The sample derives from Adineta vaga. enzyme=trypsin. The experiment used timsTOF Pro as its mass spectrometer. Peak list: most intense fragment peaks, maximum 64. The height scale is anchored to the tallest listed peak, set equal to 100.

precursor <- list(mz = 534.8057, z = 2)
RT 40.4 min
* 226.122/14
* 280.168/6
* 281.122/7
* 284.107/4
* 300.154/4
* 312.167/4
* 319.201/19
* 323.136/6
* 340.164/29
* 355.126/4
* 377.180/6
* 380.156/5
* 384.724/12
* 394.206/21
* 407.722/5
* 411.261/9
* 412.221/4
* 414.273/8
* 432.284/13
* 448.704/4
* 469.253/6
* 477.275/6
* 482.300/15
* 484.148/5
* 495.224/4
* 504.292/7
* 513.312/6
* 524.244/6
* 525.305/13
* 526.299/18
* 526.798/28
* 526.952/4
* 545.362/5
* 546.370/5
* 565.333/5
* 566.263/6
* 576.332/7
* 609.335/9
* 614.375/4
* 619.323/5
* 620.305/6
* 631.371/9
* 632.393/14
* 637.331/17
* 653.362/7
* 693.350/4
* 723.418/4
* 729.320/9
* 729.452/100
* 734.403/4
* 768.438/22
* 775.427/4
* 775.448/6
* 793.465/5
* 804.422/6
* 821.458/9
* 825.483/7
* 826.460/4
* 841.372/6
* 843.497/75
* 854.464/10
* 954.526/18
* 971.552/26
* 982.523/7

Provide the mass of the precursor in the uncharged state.
1067.597 Da, which is the difference m/z − 1.00728 multiplied by 2.

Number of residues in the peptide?
Length: 10 residues.

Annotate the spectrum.
y3 319.201, y4 432.284, y5 545.362, y6 632.393, y7 729.452, y8 843.497, y9 971.552, b2 226.122, b3 340.164, b5 524.244, b6 637.331, b8 821.458, y4-H2O 414.273, y6-H2O 614.375, y8-H2O 825.483, y8-NH3 826.460, y9-NH3 954.526, y9-H2O++ 477.275, b3-NH3 323.136, b6-H2O 619.323, b6-NH3 620.305, b8-NH3 804.422, a3 312.167, a6 609.335, parent-NH3++ 526.299, int. PSLI 411.261, int. NPSL 412.221, int. PSLIA 482.300

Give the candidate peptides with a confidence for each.
  PQNPSLIATK - 99%

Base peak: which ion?
Peak at m/z 729.452, assigned y7: the last 7 residues (PSLIATK), charge 1+.

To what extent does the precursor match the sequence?
The error is -0.6 ppm relative to the theoretical m/z of 534.8060.

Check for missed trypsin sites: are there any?
There are none.

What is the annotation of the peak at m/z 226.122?
The peak at m/z 226.122 belongs to b2, i.e. the first 2 residues (PQ), charge 1+.